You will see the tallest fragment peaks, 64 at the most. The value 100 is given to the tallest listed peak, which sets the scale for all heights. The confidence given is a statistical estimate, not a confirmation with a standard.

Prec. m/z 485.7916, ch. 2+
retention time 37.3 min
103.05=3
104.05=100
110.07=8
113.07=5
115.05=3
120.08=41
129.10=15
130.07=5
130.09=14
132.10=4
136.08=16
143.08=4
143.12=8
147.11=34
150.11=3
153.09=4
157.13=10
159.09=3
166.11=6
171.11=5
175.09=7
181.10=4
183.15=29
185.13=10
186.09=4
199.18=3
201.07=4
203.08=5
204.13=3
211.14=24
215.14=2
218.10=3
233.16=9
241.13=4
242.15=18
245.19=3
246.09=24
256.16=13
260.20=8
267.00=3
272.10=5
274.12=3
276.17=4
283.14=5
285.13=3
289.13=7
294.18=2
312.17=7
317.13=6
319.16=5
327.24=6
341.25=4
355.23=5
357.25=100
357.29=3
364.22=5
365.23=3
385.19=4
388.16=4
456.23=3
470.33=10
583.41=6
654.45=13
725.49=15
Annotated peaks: imm. M = 104.05, b_2 = 115.05, y_1-H2O = 129.10, y_1-NH3 = 130.09, int. AA = 143.08, y_1 = 147.11, int. AL-CO = 157.13, int. MA-CO = 175.09, int. IP-CO = 183.15, int. AL = 185.13, int. MA = 203.08, int. IP = 211.14, a_3 = 218.10, b_3 = 246.09, int. AAL = 256.16, y_2 = 260.20, int. MAA = 274.12, a_4 = 289.13, b_4 = 317.13, y_3 = 357.25, b_5 = 388.16, y_4 = 470.33, y_5 = 583.41, y_6 = 654.45, y_7 = 725.49
Ranking:
- GGMAALIPIK (firm)
Molecular formula: C44H79N11O11S
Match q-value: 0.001
Neutral mass: 969.569 Da
Peptide ends: one end was not made by the enzyme

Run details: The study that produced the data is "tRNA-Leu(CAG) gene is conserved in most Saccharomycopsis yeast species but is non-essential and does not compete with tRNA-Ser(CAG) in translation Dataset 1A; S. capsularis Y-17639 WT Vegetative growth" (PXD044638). Biological source: Saccharomycopsis capsularis. Conditions of this sample: strain: NRRL Y-17639; genotype: wild type; material: cells; medium: YPD agar; time: vegetative growth, 3 days. Digestion: trypsin. Fragment spectra were generated by HCD and measured on Q Exactive.